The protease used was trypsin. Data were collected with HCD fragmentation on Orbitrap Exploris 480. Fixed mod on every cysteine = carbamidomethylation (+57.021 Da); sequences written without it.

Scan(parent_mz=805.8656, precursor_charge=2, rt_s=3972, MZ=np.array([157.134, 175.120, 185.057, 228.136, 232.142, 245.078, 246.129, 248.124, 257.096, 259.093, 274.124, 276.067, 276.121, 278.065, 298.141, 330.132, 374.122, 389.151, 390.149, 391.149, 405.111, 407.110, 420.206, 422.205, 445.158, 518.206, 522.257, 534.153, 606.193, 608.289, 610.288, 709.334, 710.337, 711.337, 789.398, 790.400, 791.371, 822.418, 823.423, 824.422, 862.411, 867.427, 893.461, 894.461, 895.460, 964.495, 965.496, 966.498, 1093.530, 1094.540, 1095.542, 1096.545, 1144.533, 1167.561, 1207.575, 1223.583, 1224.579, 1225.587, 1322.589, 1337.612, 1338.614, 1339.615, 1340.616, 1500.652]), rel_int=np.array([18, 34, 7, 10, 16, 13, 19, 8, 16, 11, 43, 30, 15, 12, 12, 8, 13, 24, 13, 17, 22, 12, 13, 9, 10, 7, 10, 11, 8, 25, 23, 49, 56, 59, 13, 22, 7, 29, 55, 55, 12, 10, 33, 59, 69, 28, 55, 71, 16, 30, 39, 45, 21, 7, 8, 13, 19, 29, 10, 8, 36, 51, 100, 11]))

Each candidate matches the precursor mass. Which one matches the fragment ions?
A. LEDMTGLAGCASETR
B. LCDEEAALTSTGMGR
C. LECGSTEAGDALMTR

LCDEEAALTSTGMGR, listed as B.

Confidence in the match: 99%
Peak assignments:
* 709.33 = y7
* 274.12 = b2
* 175.12 = y1
* 893.46 = y9
* 822.42 = y8
* 964.50 = y10
* 608.29 = y6
* 389.15 = b3
* 405.11 = internal-CDE
* 246.13 = a2
* 232.14 = y2
* 1093.53 = y11
* 420.21 = y4
* 374.12 = internal-DEE
* 534.15 = internal-CDEE
* 445.16 = internal-DEEA
* 1337.61 = y13
* 330.13 = internal-EEA